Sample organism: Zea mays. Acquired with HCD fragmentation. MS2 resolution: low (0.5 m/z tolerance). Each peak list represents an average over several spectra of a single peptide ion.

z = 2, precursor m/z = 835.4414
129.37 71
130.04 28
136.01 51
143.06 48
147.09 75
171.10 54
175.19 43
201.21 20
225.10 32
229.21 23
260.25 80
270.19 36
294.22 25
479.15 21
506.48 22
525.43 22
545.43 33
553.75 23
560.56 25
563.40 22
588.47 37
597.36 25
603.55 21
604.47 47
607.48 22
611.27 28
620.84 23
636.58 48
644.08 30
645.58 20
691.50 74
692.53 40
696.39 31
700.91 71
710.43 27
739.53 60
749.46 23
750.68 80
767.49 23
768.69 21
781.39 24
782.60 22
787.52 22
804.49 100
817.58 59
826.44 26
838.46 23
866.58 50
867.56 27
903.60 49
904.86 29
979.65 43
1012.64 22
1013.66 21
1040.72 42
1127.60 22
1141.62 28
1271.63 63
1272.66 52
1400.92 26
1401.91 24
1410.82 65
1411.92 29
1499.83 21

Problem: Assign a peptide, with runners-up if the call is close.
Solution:
#1 GIVEGSSHVLSGTADLK (prob. 99%)

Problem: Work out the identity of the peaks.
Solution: 130.04 (y1-NH3), 143.06 (a2), 147.09 (y1), 171.10 (b2), 260.25 (y2), 270.19 (b3), 525.43 (b6-H2O), 604.47 (y6), 636.58 (y13 2+), 691.50 (y7), 692.53 (y7 13C), 700.91 (y14 2+), 749.46 (b8-H2O), 750.68 (y15 2+), 767.49 (b8), 787.52 (y8-NH3), 804.49 (y8), 826.44 (parent-H2O 2+), 866.58 (b9), 867.56 (b9 13C), 903.60 (y9), 979.65 (b10), 1040.72 (y10), 1127.60 (y11), 1271.63 (y13), 1272.66 (y13 13C), 1400.92 (y14), 1401.91 (y14 13C), 1410.82 (b15), 1411.92 (b15 13C), 1499.83 (y15)

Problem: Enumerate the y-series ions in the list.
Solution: y1, y2, y6, y7, y8, y9, y10, y11, y13, y14 and y15.